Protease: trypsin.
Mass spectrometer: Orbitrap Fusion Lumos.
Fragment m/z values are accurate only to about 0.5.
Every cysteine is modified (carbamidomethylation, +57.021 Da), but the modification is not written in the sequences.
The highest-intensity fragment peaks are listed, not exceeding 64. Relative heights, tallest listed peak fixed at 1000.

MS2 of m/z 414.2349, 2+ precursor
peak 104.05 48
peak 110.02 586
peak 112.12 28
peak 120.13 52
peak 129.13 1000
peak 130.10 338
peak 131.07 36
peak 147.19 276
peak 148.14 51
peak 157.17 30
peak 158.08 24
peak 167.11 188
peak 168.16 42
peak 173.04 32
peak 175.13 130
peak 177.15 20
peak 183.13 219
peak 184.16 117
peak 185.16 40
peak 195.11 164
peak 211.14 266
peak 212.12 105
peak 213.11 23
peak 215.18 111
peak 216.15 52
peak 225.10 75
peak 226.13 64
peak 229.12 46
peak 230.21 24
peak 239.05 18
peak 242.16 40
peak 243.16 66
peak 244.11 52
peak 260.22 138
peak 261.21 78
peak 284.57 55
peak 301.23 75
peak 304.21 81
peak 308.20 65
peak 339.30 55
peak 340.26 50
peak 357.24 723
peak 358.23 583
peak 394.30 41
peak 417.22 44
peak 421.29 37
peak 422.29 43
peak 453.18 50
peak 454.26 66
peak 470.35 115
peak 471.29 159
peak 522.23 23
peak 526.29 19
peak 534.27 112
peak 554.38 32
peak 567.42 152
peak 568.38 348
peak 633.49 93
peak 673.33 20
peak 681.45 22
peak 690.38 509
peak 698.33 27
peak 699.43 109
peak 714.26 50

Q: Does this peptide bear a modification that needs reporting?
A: The answer is no.

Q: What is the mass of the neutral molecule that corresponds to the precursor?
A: M = (m/z − 1.00728) × 2 = 826.455 Da.

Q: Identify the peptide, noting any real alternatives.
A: ELNNPLK
Match probability: 0.99
Also possible: none

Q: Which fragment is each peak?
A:
y1-H2O	129.13
y1	147.19
a2	215.18
b2-H2O	225.10
b2	243.16
y2	260.22
b3 or y3	357.24
b4-H2O	453.18
b4 or y4	471.29
y5-H2O	567.42
b5	568.38

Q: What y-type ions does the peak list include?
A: y1 and y2.